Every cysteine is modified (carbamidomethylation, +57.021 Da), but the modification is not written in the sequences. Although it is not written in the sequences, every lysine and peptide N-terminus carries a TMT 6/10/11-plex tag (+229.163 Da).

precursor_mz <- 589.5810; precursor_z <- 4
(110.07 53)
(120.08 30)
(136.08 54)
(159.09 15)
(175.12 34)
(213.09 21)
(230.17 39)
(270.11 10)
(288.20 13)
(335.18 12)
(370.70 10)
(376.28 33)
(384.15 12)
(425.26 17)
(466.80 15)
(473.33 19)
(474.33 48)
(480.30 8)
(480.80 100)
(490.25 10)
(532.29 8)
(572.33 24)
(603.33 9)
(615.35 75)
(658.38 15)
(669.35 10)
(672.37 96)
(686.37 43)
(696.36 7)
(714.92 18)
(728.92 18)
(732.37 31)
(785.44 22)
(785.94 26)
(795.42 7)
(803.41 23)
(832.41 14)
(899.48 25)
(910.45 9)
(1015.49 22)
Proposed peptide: MELKPGDNLNVNFHLR
Assignment confidence: almost certain, 99%
Other candidates: none
Theoretical neutral mass: 2354.2935 Da
Precursor mass error: +0.6 ppm
Cleavages seen: 12 of 15
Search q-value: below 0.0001
From protein: Complement C3 (C3, P01027)
Protein positions: 463-478
Organism: Mus musculus
Stretches of unproven order: M1-E2, P5-D7
Assigned peaks:
- imm H, 110.07
- imm F, 120.08
- y1, 175.12
- whole tag, 230.17
- internal PGD, 270.11
- y2, 288.20
- y5-NH3²⁺, 335.18
- internal PGDN, 384.15
- y3, 425.26
- b4²⁺, 480.80
- b2, 490.25
- y4, 572.33
- b3, 603.33
- b7²⁺, 615.35
- y5-NH3, 669.35
- b8²⁺, 672.37
- y5, 686.37
- b9²⁺, 728.92
- y6, 785.44
- b10²⁺, 785.94
- y7, 899.48

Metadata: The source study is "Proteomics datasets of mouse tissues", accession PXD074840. In terms of species, the sample is from Mus musculus. Recorded for this sample: strain: C57BL/6N; sex: male and female mixed in TMT set. Cleavage enzyme: trypsin. The instrument in this experiment was Orbitrap Exploris 240; ions were fragmented by HCD.